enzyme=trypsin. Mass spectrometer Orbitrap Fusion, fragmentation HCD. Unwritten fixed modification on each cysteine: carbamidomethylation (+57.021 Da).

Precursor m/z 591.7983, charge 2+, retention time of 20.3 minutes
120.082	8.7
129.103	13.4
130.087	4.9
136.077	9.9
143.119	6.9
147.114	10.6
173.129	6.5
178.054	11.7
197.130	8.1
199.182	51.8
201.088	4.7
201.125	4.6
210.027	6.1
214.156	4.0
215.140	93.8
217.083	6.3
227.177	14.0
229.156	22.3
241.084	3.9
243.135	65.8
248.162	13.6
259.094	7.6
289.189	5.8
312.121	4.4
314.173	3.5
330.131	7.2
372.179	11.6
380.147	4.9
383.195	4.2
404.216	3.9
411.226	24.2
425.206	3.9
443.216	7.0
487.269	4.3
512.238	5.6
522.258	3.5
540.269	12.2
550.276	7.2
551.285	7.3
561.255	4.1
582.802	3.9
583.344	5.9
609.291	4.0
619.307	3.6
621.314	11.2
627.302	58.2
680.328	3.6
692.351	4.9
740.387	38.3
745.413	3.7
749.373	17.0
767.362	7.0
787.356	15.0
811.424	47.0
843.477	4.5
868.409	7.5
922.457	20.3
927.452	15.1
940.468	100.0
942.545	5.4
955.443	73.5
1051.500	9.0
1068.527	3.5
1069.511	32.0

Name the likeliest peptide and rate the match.
LEEALSEYTK
Estimated confidence: 0.99

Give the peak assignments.
129.103 -> y1-H2O | 130.087 -> y1-NH3 | 136.077 -> imm Y | 147.114 -> y1 | 173.129 -> int. LS-CO | 201.088 -> int. EA | 201.125 -> int. LS | 215.140 -> a2 | 217.083 -> int. SE | 241.084 -> int. EE-H2O | 243.135 -> b2 | 248.162 -> y2 | 259.094 -> int. EE | 312.121 -> int. EEA-H2O | 314.173 -> int. EAL | 330.131 -> int. EEA | 372.179 -> b3 | 380.147 -> int. SEY | 411.226 -> y3 | 425.206 -> b4-H2O | 443.216 -> b4 | 522.258 -> y4-H2O | 540.269 -> y4 | 582.802 -> precursor-H2O^2 | 609.291 -> y5-H2O | 627.302 -> y5 | 740.387 -> y6 | 811.424 -> y7 | 922.457 -> y8-H2O | 940.468 -> y8 | 1051.500 -> y9-H2O | 1069.511 -> y9

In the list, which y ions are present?
y1, y2, y3, y4, y5, y6, y7, y8 and y9.